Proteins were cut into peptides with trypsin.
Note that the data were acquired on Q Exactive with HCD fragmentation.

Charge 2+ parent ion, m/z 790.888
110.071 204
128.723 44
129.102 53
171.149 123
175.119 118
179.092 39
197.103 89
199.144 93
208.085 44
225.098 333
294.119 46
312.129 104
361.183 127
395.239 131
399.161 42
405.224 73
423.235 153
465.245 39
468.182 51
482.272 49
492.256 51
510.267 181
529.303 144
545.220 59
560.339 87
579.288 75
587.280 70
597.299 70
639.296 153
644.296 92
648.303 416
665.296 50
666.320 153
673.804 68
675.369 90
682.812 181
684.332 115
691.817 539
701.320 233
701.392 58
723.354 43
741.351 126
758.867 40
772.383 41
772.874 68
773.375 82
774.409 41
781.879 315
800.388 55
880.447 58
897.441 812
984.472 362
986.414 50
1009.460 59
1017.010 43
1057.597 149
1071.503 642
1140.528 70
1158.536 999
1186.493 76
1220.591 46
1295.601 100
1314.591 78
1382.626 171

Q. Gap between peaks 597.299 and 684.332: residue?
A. The residue mass of serine (S) is 87.032, which matches the gap of 87.033.

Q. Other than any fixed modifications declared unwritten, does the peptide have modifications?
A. No, there is none to report.

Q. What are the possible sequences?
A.
#1 VVSHSSSPVGGPEGER (confidence 0.99)

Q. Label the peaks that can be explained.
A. y1 (175.119), y3 (361.183), y5 (587.280), y6 (644.296), y7 (701.320), y8 (800.388), y9 (897.441), y10 (984.472), y11 (1071.503), y12 (1158.536), y13 (1295.601), y13^2 (648.303), y14 (1382.626), y14^2 (691.817), y15^2 (741.351), b2 (199.144), b4 (423.235), b5 (510.267), b6 (597.299), b7 (684.332), b9 (880.447), b13 (1220.591), y12-H2O (1140.528), y13-H2O^2 (639.296), y14-H2O^2 (682.812), b4-H2O (405.224), b5-H2O (492.256), b6-H2O (579.288), b7-H2O (666.320), a2 (171.149), a4 (395.239), a5 (482.272), precursor-H2O^2 (781.879), internal-SH-CO (197.103), internal-SH (225.098), internal-SHS-H2O (294.119), internal-SHS (312.129), internal-SHSS (399.161), immonium H (110.071)